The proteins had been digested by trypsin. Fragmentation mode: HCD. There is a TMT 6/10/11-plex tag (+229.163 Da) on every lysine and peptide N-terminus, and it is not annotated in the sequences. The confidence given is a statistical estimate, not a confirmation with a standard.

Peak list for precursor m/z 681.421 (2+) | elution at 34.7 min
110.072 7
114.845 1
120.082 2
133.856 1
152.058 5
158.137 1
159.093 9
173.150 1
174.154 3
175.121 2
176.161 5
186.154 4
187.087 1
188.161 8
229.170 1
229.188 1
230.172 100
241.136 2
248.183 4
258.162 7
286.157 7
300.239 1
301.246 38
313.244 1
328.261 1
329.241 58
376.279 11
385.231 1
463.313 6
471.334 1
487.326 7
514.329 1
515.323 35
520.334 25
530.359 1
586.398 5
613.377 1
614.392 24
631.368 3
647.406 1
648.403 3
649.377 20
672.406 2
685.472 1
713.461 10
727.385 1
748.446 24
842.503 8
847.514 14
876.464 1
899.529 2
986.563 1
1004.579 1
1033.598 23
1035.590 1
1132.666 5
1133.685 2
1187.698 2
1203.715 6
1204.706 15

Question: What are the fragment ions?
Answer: immonium W (159.093) | whole tag (230.172) | internal WV-CO (258.162) | internal WV (286.157) | a1 (301.246) | b1 (329.241) | y1 (376.279) | y2 (463.313) | a2 (487.326) | b2 (515.323) | y3 (520.334) | a3 (586.398) | b3 (614.392) | y4-H2O (631.368) | y4 (649.377) | b4 (713.461) | y5 (748.446) | b5 (842.503) | y6 (847.514) | b6 (899.529) | b7 (986.563) | y7 (1033.598)

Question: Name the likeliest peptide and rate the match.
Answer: VWVVEGSK
How sure: 0.99
Other contenders: none